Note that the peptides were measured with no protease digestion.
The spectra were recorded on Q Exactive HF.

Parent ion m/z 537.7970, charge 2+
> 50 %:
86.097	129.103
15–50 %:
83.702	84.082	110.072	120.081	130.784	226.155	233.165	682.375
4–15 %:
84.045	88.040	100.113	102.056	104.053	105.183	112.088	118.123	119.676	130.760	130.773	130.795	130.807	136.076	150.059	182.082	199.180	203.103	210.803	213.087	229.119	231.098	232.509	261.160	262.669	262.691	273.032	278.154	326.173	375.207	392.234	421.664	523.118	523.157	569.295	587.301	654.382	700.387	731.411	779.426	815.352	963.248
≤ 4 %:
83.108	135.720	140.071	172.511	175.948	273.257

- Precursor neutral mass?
  Take the m/z, subtract 1.00728, multiply what remains by 2, and you get 1073.579 Da.

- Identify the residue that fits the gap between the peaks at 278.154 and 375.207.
  The observed gap, 97.053, agrees with the residue mass of proline (P), 97.053.

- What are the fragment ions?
  150.059	y1
278.154	y2
375.207	y3
731.411	y6
231.098	b2
587.301	b5
700.387	b6
213.087	b2-H2O
326.173	b3-H2O
569.295	b5-H2O
682.375	b6-H2O
779.426	b7-H2O
102.056	a1
203.103	a2
84.045	immonium E-H2O
84.082	immonium K-NH3
86.097	immonium L/I
88.040	immonium D
104.053	immonium M

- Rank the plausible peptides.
  ETIKDLPKM
Confidence: very strong
Alternatives: none

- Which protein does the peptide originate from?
  TBC1 domain family member 9B (TBC1D9B, Q66K14), residues 1014 to 1022.

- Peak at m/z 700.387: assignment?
  Assignment for m/z 700.387: b6, i.e. the first 6 residues (ETIKDL), charge 1+.

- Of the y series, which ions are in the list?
  y1, y2, y3 and y6.

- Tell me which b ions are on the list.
  b2, b5 and b6.